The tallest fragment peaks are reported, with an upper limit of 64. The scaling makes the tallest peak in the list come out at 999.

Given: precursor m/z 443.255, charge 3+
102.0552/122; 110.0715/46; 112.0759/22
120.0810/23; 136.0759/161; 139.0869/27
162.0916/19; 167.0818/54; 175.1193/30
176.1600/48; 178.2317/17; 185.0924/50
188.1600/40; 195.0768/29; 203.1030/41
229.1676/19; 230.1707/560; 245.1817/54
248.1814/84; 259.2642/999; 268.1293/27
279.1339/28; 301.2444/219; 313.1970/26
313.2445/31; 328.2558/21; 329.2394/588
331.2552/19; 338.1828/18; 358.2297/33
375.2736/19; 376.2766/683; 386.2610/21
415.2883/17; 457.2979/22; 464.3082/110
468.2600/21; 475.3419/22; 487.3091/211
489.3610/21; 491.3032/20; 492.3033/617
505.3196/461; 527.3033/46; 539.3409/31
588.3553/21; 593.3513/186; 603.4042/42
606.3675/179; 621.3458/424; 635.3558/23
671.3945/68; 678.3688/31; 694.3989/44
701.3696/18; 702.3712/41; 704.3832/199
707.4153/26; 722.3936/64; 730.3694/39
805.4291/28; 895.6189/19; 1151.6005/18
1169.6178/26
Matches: {"(tmt)-VYETTEK(tmt)": "99%"}
Elemental formula: C54[13C]8H100N10[15N]2O19; Bond coverage: 6 of 6; Taxon: Bacillus subtilis; Order taken from the database: none
Peak identities: 102.0552 E immonium; 136.0759 Y immonium; 185.0924 int. TT-H2O; 203.1030 int. TT; 230.1707 cleaved tag; 301.2444 a1; 329.2394 b1; 376.2766 y1; 464.3082 a2; 487.3091 y2-H2O; 492.3033 b2; 505.3196 y2; 588.3553 y3-H2O; 593.3513 a3; 606.3675 y3; 621.3458 b3; 694.3989 a4; 704.3832 b4-H2O; 707.4153 y4; 722.3936 b4; 805.4291 b5-H2O

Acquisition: The sample was sourced from Bacillus subtilis PY79. Enzyme used for proteolysis: trypsin. The experiment used Orbitrap Fusion as its mass spectrometer.